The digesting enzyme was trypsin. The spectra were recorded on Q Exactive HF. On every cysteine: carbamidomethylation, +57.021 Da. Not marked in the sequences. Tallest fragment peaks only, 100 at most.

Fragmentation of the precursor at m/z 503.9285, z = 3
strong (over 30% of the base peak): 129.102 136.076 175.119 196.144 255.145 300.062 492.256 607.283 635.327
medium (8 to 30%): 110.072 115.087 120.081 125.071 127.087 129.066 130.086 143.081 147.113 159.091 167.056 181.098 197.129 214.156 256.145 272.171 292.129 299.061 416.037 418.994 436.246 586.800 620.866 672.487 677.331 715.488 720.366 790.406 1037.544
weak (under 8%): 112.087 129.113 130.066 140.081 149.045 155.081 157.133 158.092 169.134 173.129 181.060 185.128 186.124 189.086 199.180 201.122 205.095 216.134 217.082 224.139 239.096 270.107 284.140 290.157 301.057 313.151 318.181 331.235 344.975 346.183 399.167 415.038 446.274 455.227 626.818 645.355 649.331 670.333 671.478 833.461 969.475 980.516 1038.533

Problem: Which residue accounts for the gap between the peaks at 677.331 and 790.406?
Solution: Gap: 113.075 | Match: leucine or isoleucine (L/I) | Residue mass: 113.084

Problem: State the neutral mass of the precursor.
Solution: With 1.00728 as the proton mass, (m/z − 1.00728) × 3 = 1508.764 Da.

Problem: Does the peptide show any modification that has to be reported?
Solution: No reportable modification.

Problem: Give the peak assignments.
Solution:
175.119 y1
272.171 y2
492.256 y4
607.283 y5
720.366 y6
833.461 y7
980.516 y8
1037.544 y9
143.081 b2
677.331 b7
790.406 b8
158.092 y1-NH3
255.145 y2-NH3
125.071 b2-H2O
455.227 b5-H2O
115.087 a2
649.331 a7
186.124 int(KG)
205.095 int(GF)
216.134 int(SK)
318.181 int(GFL)
446.274 int(KGFL)
112.087 imm. R-NH3
120.081 imm. F
129.113 imm. R
136.076 imm. Y

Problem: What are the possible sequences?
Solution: AADSKGFLIDGYPR
Est. probability: 99%

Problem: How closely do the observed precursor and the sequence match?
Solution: Calculated m/z: 503.9281; error: +0.9 ppm.

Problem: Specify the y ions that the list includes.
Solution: y1, y2, y4, y5, y6, y7, y8 and y9.

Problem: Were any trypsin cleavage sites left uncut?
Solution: Missed after K5; count 1.

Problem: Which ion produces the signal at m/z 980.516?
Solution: The peak at m/z 980.516 is the ion y8, which here means the last 8 residues (FLIDGYPR), charge 1+.